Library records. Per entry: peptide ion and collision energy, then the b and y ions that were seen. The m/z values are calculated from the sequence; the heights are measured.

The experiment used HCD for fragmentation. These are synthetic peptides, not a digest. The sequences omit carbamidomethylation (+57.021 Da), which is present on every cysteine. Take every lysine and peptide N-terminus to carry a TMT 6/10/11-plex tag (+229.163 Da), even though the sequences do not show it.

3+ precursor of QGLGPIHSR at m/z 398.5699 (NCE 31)
585.356;100% b4
415.250;87% b2
399.210;84% y3
512.294;36% y4
528.334;27% b3
666.368;25% y6
262.151;23% y2
609.347;21% y5
200.109;19% y3^2
305.177;17% y5^2
358.229;17% b1
175.119;16% y1
333.688;15% y6^2
795.493;5% b6
256.651;2% y4^2
836.474;2% y8
682.409;1% b5

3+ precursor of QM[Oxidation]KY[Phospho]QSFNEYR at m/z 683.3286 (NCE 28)
338.182;100% y2
855.902;51% b9^2
175.119;22% y1
358.229;12% b1
937.433;11% b10^2
617.309;9% b5^2
772.361;8% y9^2
791.380;7% b8^2
660.825;5% b6^2
734.359;5% b7^2
431.765;4% b3^2
553.279;4% b4^2
581.268;4% y4
845.879;4% y10^2
728.336;3% y5
467.225;2% y3
505.264;2% b2
943.427;2% y7

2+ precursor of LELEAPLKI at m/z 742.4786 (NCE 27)
676.931;100% b8^2
699.497;67% y4
785.461;55% b5
714.424;52% b4
472.297;51% b2
770.534;50% y5
343.254;47% b1
585.381;26% b3
1012.660;20% y7
899.576;19% y6
1141.703;19% y8
489.360;14% y2
995.597;5% b7

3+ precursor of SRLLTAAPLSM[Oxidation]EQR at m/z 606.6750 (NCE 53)
175.119;100% y1
303.178;91% y2
237.155;77% b2^2
436.282;48% b6^2
471.800;48% b7^2
400.763;37% b5^2
317.202;23% b1
473.303;16% b2
520.327;15% b8^2
871.556;14% b6
432.220;13% y3
350.239;11% b4^2
942.593;11% b7
293.697;10% b3^2
800.519;10% b5
576.869;4% b9^2
586.387;4% b3
699.471;2% b4